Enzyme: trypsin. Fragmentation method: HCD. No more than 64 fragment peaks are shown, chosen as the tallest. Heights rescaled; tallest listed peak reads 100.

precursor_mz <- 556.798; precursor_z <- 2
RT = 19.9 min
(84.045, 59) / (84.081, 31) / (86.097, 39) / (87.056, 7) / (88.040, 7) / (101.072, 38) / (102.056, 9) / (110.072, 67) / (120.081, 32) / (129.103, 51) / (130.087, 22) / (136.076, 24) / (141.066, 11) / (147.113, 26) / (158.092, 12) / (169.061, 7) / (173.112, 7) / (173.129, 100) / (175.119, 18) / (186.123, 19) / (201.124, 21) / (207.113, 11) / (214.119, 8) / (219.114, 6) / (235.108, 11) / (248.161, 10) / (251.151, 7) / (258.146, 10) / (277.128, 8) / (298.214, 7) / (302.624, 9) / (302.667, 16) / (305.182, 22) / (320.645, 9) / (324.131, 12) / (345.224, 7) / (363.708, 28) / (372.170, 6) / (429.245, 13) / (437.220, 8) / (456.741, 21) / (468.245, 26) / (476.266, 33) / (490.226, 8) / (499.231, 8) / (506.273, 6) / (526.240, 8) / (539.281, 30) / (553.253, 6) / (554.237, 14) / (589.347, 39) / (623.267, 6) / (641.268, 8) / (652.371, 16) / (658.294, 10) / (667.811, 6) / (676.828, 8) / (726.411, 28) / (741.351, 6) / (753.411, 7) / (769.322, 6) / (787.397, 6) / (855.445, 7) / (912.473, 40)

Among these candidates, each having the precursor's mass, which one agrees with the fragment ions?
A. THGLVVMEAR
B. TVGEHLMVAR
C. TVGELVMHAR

B
Count of matched b and y ions: 2 for A, 12 for B and 9 for C.

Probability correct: 99%
Marked peaks: 173.129 = a2, 110.072 = imm(H), 84.045 = imm(E-H2O), 912.473 = y8, 86.097 = imm(L/I), 589.347 = y5, 476.266 = y4, 726.411 = y6, 363.708 = y6²⁺, 456.741 = y8²⁺, 201.124 = b2, 175.119 = y1, 324.131 = internal GEH, 158.092 = y1-NH3, 258.146 = b3, 102.056 = imm(E), 251.151 = internal HL, 345.224 = y3, 855.445 = y7, 506.273 = y9²⁺
Another precursor seems to contribute: QGTFHSQQTLAYGTK [z=3] - 147.113 = y1, 248.161 = y2, 305.182 = y3, 468.245 = y4, 539.281 = y5, 652.371 = y6, 658.294 = b6, 753.411 = y7